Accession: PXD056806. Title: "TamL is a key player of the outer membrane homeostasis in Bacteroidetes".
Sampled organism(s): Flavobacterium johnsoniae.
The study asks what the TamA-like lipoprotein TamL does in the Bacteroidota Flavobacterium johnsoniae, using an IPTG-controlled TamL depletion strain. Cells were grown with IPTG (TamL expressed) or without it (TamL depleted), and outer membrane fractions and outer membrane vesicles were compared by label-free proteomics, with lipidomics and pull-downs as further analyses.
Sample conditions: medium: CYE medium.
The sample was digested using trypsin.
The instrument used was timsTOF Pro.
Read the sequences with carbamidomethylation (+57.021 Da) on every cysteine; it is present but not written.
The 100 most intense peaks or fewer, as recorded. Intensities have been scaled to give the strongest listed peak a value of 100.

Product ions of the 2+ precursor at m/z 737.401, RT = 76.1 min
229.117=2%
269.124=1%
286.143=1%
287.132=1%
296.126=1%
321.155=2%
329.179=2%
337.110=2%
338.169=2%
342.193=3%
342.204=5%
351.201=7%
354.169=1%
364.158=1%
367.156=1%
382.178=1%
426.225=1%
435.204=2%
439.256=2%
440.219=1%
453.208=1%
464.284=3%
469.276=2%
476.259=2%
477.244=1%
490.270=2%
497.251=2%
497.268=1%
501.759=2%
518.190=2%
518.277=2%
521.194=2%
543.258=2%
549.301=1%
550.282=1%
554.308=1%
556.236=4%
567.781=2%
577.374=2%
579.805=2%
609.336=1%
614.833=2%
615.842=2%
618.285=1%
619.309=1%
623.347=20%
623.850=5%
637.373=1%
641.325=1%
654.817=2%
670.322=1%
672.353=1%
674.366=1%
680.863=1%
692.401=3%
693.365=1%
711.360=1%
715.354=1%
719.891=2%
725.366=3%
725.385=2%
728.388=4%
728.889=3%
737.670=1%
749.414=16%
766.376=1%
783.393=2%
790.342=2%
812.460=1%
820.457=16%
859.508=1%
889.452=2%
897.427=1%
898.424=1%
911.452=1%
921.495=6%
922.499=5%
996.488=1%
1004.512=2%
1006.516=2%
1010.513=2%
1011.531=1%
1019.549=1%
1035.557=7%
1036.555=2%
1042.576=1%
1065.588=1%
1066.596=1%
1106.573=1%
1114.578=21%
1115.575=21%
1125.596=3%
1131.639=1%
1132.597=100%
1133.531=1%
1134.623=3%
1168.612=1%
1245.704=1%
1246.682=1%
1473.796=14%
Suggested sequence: LDLPNTAGDILFGK
Probability: 0.99
Formula: C67H108N16O21 | Calculated mass: 1472.7875 Da | Backbone bonds with an ion: 11 of 13 | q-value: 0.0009 | Measured neutral mass: 1472.787 Da | Cleavage: one end was not made by the enzyme | Stretches of unproven order: F12-K14
Annotated peaks: 229.117 -> b_2, 342.204 -> b_3, 351.201 -> y_3, 439.256 -> b_4, 464.284 -> y_4, 518.277 -> y_10(2+), 556.236 -> internal PNTAGD, 577.374 -> y_5, 614.833 -> y_12-NH3(2+), 623.347 -> y_12(2+), 623.850 -> y_12(2+) isotope, 672.353 -> y_13-NH3(2+), 680.863 -> y_13(2+), 692.401 -> y_6, 725.385 -> b_7, 728.388 -> precursor-H2O(2+), 728.889 -> precursor-H2O(2+) isotope, 749.414 -> y_7, 820.457 -> y_8, 897.427 -> b_9, 898.424 -> b_9 isotope, 921.495 -> y_9, 922.499 -> y_9 isotope, 1010.513 -> b_10, 1035.557 -> y_10, 1036.555 -> y_10 isotope, 1106.573 -> b_11-NH3, 1114.578 -> y_11-H2O, 1115.575 -> y_11-NH3, 1132.597 -> y_11, 1245.704 -> y_12, 1473.796 -> precursor